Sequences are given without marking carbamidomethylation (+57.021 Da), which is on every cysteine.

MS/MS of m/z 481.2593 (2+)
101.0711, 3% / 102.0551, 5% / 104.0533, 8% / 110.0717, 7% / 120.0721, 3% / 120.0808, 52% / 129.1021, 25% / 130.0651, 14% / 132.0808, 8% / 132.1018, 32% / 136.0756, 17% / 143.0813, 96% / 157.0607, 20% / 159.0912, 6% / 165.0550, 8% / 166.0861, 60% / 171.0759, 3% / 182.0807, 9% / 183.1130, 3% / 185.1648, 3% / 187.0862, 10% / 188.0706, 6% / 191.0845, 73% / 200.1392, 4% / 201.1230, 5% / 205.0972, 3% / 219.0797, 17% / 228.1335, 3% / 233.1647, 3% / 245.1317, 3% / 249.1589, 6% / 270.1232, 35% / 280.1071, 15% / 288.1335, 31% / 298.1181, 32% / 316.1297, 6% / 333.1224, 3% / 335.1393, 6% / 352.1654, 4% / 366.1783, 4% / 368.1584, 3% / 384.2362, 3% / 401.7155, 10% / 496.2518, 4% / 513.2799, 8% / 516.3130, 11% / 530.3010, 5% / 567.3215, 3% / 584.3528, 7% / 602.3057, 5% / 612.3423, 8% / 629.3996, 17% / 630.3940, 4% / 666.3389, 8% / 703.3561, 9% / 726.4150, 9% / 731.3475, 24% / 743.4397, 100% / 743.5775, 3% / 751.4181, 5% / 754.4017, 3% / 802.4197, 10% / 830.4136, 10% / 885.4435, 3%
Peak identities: 132.1018: y1+, 516.3130: y4+, 629.3996: y5+, 743.4397: y6+, 219.0797: b2+, 333.1224: b3+, 602.3057: b5+, 731.3475: b6+, 366.1783: b6++, 830.4136: b7+, 726.4150: y6-NH3+, 191.0845: a2+, 703.3561: a6+, 802.4197: a7+, 384.2362: NLR internal, 513.2799: NLRE internal, 102.0551: imm. E, 104.0533: imm. M
Suggested sequence: SMNLREVL
Estimated confidence: 99%
Modifications: none
From protein: Serine/threonine-protein kinase PRP4 homolog (PRP4K, Q13523)
Taxon: Homo sapiens
Residues the ladder does not order: S1-M2

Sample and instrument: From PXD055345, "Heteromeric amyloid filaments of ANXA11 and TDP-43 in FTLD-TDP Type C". The biological material was derived from Homo sapiens. Sample conditions: material: prefrontal cortex, sarkosyl-insoluble filament extract; clinical group: FTLD-TDP type C; extract: sarkosyl-insoluble, chymotrypsin digest; fraction: 2. Proteolytic enzyme: chymotrypsin. Instrument: Q Exactive Plus, HCD.